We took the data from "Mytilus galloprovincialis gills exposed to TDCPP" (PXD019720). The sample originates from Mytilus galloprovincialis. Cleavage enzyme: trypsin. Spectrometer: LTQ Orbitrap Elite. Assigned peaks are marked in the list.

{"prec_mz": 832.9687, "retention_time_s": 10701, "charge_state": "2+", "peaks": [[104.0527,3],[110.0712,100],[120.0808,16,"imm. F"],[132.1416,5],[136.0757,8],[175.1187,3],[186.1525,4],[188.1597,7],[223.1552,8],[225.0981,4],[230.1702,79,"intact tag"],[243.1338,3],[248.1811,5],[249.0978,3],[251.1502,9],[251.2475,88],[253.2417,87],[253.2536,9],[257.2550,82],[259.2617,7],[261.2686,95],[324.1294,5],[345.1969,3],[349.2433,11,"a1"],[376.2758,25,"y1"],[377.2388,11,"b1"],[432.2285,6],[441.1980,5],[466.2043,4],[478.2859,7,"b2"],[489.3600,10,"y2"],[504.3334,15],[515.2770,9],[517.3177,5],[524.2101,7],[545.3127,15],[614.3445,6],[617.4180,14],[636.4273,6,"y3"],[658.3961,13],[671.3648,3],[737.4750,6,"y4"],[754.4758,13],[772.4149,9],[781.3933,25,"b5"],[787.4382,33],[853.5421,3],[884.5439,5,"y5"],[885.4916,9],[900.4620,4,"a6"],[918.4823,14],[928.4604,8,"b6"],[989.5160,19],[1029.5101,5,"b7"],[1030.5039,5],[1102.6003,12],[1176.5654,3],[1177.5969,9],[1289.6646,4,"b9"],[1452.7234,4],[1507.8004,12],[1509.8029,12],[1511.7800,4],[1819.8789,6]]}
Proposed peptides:
* (+229.16)-FTTSDFTFLK(+229.16)	fairly confident
Mods: a TMT 6/10/11-plex tag on the N-terminus and a TMT 6/10/11-plex tag on K10; Formula: C74[13C]8H123N13[15N]2O21; Theoretical neutral mass: 1663.9227 Da; Bonds covered: 7 of 9; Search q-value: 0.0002; Protein match: protein kinase C (MGAL_10B011140, A0A8B6HM84)